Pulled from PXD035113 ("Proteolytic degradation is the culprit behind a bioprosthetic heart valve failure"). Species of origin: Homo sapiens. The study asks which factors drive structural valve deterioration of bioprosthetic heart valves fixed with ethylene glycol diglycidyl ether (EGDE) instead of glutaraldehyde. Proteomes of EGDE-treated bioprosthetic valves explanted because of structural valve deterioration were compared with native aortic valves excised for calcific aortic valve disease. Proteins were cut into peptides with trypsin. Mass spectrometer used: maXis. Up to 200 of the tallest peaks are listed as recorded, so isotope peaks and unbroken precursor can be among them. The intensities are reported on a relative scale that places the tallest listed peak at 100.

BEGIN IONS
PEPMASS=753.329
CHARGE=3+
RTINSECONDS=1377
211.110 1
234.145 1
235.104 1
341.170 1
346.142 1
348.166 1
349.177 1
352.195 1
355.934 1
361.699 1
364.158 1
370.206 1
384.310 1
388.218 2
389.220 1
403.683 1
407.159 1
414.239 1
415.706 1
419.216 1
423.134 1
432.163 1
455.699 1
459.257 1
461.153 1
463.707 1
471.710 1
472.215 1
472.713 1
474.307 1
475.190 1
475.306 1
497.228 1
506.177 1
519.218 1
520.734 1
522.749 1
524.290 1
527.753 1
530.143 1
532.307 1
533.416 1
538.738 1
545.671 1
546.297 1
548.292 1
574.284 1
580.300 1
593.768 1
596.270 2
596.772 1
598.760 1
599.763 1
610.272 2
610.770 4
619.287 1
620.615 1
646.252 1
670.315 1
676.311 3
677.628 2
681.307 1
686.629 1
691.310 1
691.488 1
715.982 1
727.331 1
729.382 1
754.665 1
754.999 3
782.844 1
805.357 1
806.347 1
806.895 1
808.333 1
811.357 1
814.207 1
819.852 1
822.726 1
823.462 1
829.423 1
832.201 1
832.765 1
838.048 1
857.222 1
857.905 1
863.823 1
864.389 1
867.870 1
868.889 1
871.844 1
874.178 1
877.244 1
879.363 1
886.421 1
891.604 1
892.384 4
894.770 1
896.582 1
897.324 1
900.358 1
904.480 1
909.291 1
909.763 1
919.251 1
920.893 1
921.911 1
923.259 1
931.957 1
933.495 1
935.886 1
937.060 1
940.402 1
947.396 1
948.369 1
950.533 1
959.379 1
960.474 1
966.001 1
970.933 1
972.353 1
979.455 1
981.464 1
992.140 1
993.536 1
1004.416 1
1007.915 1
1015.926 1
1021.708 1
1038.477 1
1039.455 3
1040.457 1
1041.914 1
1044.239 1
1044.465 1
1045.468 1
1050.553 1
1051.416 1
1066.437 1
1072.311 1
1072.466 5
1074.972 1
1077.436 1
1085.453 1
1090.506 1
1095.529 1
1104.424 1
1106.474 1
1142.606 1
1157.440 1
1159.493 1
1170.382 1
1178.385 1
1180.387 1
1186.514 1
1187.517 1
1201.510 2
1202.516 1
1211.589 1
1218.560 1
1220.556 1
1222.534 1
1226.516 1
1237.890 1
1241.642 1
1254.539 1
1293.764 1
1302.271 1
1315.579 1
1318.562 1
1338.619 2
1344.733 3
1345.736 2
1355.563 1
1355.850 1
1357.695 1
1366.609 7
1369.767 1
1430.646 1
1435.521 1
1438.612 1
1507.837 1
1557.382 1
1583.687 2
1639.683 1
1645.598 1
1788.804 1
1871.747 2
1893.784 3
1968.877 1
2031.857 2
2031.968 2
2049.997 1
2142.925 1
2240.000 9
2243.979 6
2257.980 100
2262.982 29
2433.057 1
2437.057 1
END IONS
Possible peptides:
- INHC[+57.0215]RFDEFFSEGC[+57.0215]APGSK (confidence 90%)
Cleavages seen: 13 of 18
Order not shown by the fragments: I1-N2, C4-R5, F6-D7, P16-G17, S18-K19
What each peak is:
| m/z | ion |
|---|---|
| 2257.980 | parent |
| 1366.609 | b(10) |
| 1072.466 | b(8) |
| 892.384 | y(9) |
| 610.770 | b(9)(2+) isotope |
| 676.311 | y(7) |
| 1039.455 | y(10) |
| 1893.784 | y(16) |
| 610.272 | b(9)(2+) |
| 388.218 | y(4) |
| 677.628 | y(17)(3+) |
| 472.215 | b(7)(2+) |
| 782.844 | b(12)-H2O(2+) |
| 805.357 | y(8) |
| 1315.579 | y(12) |
| 234.145 | y(2) |
| 619.287 | y(6) |
| 1186.514 | y(11) |
| 1187.517 | y(11) isotope |
| 593.768 | y(11)(2+) |
| 1015.926 | y(17)(2+) |
| 348.166 | b(3)-NH3 |
| 341.170 | b(5)(2+) |
| 1040.457 | y(10) isotope |
| 935.886 | b(15)(2+) |
| 1004.416 | b(17)-NH3(2+) |
| 463.707 | b(7)-NH3(2+) |
| 472.713 | b(7)(2+) isotope |
| 389.220 | y(4) isotope |
| 211.110 | b(2)-NH3 |
| 459.257 | y(5) |
| 1044.465 | a(8) |
| 947.396 | y(16)(2+) |
| 1045.468 | a(8) isotope |
| 370.206 | y(4)-H2O |